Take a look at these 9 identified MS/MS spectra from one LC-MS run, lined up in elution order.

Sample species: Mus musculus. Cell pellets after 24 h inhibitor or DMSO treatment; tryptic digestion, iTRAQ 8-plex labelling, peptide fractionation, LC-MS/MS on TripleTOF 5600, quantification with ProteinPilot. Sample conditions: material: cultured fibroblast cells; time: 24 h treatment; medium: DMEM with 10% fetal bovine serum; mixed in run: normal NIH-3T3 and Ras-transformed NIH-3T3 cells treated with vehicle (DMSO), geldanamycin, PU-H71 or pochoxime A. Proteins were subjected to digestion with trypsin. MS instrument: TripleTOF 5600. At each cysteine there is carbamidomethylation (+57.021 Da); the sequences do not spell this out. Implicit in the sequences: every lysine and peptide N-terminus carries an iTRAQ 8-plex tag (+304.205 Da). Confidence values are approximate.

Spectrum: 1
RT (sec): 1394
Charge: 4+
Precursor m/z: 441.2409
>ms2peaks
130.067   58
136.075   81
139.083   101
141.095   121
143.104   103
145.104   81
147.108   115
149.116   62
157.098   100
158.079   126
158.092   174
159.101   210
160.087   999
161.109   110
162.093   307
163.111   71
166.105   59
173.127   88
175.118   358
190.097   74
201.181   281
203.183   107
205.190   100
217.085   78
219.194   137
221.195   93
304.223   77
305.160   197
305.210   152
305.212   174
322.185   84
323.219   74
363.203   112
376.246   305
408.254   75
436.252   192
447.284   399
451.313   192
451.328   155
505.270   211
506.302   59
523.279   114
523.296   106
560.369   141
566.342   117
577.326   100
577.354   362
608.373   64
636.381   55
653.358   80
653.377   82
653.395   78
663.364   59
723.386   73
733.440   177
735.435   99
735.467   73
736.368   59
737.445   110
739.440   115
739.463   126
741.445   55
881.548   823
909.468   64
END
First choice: MSISEGTVSDK (fairly high, 90%)
Precursor error: -5.4 ppm
Neutral mass: 1760.934 Da
Annotation: 305.212 (whole tag); 408.254 (a(1)); 436.252 (b(1)); 451.313 (y(1)); 505.270 (b(2)-H2O); 523.279 (b(2)); 566.342 (y(2)); 608.373 (a(3)); 636.381 (b(3)); 653.377 (y(3)); 909.468 (b(6))

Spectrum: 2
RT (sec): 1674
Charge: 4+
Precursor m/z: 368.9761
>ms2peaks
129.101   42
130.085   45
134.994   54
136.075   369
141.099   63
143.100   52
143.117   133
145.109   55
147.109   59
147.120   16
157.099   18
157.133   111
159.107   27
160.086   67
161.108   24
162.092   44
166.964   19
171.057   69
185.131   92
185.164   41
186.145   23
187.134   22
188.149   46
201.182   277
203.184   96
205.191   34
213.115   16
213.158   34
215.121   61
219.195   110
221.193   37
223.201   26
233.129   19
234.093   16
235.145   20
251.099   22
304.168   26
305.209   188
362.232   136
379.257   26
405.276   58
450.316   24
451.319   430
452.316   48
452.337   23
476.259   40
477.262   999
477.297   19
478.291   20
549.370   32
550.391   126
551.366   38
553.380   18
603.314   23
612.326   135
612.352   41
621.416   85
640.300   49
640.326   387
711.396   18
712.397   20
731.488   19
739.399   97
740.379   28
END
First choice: GDYVLAVK (high, 99%)
Precursor error: -7.2 ppm
Neutral mass: 1471.875 Da
Annotation: 136.075 (Imm-Y); 185.164 (internal-VL-CO); 213.158 (internal-VL); 362.232 (b(1)); 451.319 (y(1)); 477.262 (b(2)); 550.391 (y(2)); 612.326 (a(3)); 621.416 (y(3)); 640.326 (b(3)); 711.396 (a(4)); 739.399 (b(4))

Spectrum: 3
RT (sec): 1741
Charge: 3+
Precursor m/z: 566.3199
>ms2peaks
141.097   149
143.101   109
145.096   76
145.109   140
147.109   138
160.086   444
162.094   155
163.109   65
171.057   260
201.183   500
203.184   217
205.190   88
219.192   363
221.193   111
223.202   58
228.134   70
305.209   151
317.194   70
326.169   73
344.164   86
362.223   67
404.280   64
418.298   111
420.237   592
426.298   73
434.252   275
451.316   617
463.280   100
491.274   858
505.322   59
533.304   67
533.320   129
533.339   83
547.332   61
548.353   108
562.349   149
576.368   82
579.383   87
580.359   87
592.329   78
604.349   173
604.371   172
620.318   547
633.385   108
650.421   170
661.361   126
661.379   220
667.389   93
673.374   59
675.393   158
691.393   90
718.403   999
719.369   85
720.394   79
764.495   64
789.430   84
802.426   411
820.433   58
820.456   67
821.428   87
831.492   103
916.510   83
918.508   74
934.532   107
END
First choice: ADLGGWNLDK (fairly high, 90%)
Precursor error: -1.6 ppm
Neutral mass: 1695.938 Da
Annotation: 228.134 (internal-LGG); 305.209 (whole tag); 451.316 (y(1)); 463.280 (a(2)); 491.274 (b(2)); 576.368 (a(3)); 633.385 (a(4)); 661.361 (y(9)^2+); 661.379 (b(4)); 718.403 (b(5))

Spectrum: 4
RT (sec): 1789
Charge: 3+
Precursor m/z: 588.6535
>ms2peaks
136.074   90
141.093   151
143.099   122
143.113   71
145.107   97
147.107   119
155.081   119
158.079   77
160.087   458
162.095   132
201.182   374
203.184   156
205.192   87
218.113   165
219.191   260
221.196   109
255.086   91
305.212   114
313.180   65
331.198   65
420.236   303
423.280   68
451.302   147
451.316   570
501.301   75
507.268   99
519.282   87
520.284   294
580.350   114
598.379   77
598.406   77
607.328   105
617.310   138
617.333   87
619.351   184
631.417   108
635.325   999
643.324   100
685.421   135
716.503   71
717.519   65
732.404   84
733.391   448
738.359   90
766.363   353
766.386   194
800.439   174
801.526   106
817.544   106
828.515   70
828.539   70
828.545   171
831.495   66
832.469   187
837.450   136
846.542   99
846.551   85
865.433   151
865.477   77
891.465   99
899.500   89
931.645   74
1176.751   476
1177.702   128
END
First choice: DSQMVVDSFK (high, 99%)
Precursor error: +0.1 ppm
Neutral mass: 1762.939 Da
Annotation: 305.212 (whole tag); 420.236 (b(1)); 451.316 (y(1)); 507.268 (b(2)); 598.379 (y(2)); 607.328 (a(3)); 617.310 (b(3)-H2O); 635.325 (b(3)); 685.421 (y(3)); 766.363 (b(4)); 800.439 (y(4)); 865.433 (b(5)); 899.500 (y(5))

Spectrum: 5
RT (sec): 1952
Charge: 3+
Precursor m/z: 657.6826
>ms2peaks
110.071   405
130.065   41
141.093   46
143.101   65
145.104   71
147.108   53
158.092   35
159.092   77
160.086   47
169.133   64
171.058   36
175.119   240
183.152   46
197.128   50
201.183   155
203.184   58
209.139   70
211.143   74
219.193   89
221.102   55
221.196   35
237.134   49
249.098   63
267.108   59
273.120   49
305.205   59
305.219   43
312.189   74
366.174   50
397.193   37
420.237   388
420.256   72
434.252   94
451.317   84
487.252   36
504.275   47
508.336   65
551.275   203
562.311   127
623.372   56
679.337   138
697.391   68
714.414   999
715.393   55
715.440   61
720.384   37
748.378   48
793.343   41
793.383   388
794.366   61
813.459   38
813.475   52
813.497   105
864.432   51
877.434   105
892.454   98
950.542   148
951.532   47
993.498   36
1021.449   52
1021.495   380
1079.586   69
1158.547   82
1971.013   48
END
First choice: NMQNVEHVPLTLDR isolated at M+1 (fairly high, 85%); else something else (very low, 15%)
Neutral mass: 1970.026 Da (M+1 peak)
Annotation: 110.071 (Imm-H); 158.092 (y(1)-NH3); 175.119 (y(1)); 273.120 (y(2)-NH3); 312.189 (internal-PLT); 366.174 (internal-VEH); 487.252 (y(4)-NH3); 504.275 (y(4)); 697.391 (y(6)-NH3); 714.414 (y(6)); 813.475 (y(7)); 950.542 (y(8)); 1079.586 (y(9))

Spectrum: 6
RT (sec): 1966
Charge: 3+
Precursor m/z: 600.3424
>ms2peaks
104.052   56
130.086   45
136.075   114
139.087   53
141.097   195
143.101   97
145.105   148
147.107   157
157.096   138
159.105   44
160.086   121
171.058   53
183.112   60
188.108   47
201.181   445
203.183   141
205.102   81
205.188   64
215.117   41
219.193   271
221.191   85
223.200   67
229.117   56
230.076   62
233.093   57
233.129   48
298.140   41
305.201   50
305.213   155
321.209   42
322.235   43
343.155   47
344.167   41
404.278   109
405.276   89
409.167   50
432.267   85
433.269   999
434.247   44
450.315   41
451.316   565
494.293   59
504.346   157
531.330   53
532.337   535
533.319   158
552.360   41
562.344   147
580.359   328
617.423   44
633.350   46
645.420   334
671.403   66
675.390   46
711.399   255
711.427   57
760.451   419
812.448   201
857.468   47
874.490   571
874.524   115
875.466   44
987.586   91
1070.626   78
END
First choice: QVLDNLTMEK (high, 99%)
Precursor error: -3.7 ppm
Neutral mass: 1798.005 Da
Annotation: 104.052 (Imm-M); 205.102 (internal-TM-CO); 229.117 (internal-LD); 230.076 (internal-DN); 233.093 (internal-TM); 305.213 (whole tag); 405.276 (a(1)); 433.269 (b(1)); 451.316 (y(1)); 504.346 (a(2)); 532.337 (b(2)); 562.344 (y(2)-H2O); 580.359 (y(2)); 617.423 (a(3)); 645.420 (b(3)); 711.399 (y(3)); 760.451 (b(4)); 812.448 (y(4)); 857.468 (b(5)-NH3); 874.490 (b(5))

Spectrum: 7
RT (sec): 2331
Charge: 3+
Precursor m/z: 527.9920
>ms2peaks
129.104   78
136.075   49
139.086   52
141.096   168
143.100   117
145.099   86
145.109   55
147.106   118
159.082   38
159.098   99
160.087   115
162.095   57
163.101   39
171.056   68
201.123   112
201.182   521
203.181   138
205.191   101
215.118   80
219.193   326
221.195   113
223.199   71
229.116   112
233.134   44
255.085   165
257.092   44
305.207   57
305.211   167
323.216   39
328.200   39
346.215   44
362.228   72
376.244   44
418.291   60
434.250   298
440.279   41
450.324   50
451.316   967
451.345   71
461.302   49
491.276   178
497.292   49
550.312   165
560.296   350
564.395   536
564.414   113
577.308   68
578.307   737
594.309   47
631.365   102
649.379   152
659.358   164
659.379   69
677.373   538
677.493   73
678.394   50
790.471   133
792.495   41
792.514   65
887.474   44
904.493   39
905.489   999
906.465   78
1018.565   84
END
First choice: EGSVLDILK (high, 99%)
Precursor error: -3.6 ppm
Neutral mass: 1580.954 Da
Annotation: 201.123 (internal-LD-CO); 229.116 (internal-LD); 305.211 (whole tag); 434.250 (b(1)); 451.316 (y(1)); 491.276 (b(2)); 550.312 (a(3)); 560.296 (b(3)-H2O); 564.395 (y(2)); 578.307 (b(3)); 649.379 (a(4)); 659.358 (b(4)-H2O); 677.373 (b(4)); 677.493 (y(3)); 790.471 (b(5)); 792.514 (y(4)); 887.474 (b(6)-H2O); 905.489 (b(6)); 1018.565 (b(7))

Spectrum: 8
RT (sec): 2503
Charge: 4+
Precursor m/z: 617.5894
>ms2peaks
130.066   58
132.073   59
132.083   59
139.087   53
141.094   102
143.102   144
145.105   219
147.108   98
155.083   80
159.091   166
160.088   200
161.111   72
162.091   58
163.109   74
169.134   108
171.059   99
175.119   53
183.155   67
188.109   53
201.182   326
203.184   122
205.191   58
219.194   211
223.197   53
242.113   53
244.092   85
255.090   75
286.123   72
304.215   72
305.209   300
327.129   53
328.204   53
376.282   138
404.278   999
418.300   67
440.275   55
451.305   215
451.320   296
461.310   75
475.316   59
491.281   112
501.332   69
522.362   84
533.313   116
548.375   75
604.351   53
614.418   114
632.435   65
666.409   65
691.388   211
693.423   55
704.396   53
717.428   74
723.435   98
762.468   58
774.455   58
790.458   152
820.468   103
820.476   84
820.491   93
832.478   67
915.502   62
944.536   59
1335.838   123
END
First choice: VPIWDQDTQFLPGSQK (fairly high, 90%)
Precursor error: -3.4 ppm
Neutral mass: 2466.328 Da
Annotation: 159.091 (Imm-W); 242.113 (internal-PGS); 376.282 (a(1)); 404.278 (b(1)); 451.320 (y(1)); 501.332 (b(2)); 614.418 (b(3)); 666.409 (y(3)); 723.435 (y(4)); 820.476 (y(5))

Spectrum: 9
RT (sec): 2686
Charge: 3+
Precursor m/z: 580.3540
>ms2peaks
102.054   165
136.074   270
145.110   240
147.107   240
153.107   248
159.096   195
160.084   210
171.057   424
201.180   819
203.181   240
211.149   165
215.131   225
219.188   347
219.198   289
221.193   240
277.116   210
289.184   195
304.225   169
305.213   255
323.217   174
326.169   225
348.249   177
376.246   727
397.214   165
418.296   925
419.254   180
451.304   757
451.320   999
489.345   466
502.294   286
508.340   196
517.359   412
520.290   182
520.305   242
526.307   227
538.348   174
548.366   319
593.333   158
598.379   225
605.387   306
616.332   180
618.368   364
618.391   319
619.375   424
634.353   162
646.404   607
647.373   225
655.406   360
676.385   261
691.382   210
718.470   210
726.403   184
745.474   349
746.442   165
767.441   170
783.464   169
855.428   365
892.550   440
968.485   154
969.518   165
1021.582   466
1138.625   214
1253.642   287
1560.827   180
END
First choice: IVEVFEIGPK (high, 99%)
Precursor error: -5.1 ppm
Neutral mass: 1738.040 Da
Annotation: 102.054 (Imm-E); 305.213 (whole tag); 418.296 (b(1)); 451.320 (y(1)); 517.359 (b(2)); 548.366 (y(2)); 605.387 (y(3)); 646.404 (b(3)); 718.470 (y(4)); 745.474 (b(4)); 892.550 (b(5)); 1021.582 (b(6))